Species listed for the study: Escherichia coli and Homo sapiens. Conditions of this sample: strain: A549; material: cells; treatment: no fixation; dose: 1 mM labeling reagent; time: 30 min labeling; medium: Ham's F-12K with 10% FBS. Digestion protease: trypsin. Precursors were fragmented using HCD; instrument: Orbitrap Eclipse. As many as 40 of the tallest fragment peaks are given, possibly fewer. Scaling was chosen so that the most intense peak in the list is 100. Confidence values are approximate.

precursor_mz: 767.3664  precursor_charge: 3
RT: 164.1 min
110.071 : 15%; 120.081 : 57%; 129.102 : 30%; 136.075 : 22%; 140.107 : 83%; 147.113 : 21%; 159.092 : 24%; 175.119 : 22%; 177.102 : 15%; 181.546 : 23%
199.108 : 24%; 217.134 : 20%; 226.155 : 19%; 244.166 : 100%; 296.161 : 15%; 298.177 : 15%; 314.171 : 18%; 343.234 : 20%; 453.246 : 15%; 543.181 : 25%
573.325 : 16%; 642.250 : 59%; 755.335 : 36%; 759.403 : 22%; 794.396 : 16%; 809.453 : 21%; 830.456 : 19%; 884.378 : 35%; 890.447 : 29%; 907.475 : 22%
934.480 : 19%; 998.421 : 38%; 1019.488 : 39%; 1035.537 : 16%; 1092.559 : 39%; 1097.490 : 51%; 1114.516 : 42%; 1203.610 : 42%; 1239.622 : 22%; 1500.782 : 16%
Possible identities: {"HC(+57.02)NMVLENVK(+56.03)EMWTEVPK": "90%"}
Formula: C100H158N26O30S3 | Calculated monoisotopic mass: 2299.0799 Da | Bond coverage: 13 of 17 | Taxon: Homo sapiens
Fragment matches: 110.071 = imm H; 129.102 = y_1-H2O; 147.113 = y_1; 159.092 = imm W; 226.155 = y_2-H2O; 244.166 = y_2; 296.161 = int. K(+56.03)E-H2O; 314.171 = int. K(+56.03)E; 343.234 = y_3; 543.181 = b_4; 573.325 = y_5; 642.250 = b_5; 755.335 = b_6; 759.403 = y_6; 884.378 = b_7; 890.447 = y_7; 998.421 = b_8; 1019.488 = y_8; 1097.490 = b_9; 1203.610 = y_9